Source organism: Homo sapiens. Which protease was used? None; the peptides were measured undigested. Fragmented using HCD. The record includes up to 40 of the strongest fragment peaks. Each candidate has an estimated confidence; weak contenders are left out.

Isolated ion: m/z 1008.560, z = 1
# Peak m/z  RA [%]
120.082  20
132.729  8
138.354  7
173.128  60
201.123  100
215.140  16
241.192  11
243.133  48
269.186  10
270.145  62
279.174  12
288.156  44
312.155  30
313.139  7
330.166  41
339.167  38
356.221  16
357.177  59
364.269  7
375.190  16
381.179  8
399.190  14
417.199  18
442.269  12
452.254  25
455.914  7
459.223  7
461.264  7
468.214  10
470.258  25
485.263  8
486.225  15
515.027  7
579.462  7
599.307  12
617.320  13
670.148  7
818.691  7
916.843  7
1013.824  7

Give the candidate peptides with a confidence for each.
SLSSLELFL
Estimated probability: 0.99
Could also be: -

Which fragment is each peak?
120.082  imm F
173.128  a2
201.123  b2
215.140  int. LE-CO
243.133  int. LE
279.174  y2
288.156  b3
312.155  int. SLE-H2O
330.166  int. SLE
356.221  int. LEL
357.177  b4-H2O
375.190  b4
417.199  int. SSLE
470.258  b5-H2O
599.307  b6-H2O
617.320  b6

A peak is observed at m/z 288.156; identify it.
The peak at m/z 288.156 belongs to b3, i.e. the first 3 residues (SLS), charge 1+.